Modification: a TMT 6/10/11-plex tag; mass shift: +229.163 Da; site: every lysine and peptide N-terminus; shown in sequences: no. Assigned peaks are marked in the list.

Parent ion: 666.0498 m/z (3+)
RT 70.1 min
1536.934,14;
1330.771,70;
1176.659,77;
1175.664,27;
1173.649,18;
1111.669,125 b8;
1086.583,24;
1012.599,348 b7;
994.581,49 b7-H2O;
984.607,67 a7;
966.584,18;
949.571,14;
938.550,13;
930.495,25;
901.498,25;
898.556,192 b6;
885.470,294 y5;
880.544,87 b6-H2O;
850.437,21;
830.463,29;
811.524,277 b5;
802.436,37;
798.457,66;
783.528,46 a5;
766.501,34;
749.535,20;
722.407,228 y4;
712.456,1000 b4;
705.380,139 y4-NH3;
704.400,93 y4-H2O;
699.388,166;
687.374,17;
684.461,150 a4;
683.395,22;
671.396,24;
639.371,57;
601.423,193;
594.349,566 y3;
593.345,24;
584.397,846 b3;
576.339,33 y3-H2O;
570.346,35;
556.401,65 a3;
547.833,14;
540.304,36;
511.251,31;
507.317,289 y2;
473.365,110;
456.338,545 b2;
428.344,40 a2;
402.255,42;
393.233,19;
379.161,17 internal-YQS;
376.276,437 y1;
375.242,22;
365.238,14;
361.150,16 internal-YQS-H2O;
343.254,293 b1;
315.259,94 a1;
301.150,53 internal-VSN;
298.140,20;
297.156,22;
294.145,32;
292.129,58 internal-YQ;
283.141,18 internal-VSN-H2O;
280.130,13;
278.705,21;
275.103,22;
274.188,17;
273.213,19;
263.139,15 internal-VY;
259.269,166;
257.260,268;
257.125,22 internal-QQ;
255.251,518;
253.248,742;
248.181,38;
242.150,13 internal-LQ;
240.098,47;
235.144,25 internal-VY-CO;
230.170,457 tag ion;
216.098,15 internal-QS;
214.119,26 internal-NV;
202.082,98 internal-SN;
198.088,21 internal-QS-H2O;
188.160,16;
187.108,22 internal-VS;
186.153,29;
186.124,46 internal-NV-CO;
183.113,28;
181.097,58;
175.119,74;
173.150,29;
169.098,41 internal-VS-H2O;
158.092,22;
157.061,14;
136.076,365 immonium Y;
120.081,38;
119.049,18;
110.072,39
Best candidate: LLQQVSNVYQSMK, probability 99%
Formula: C83[13C]8H152N20[15N]2O25S
Theoretical neutral mass: 1995.1229 Da
Explained intensity: 68%
Bond coverage: 12 of 12
From protein: Eukaryotic translation initiation factor 3 subunit A (KIW84_031807, A0A9D4XU20)
Measured neutral mass: 1995.128 Da

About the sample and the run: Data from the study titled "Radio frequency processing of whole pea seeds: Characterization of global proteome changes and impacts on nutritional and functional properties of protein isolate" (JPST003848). The sample was taken from Lathyrus oleraceus subsp. oleraceus. Conditions of this sample: material: seed protein isolate. The digestion used trypsin. MS/MS acquired on Q Exactive.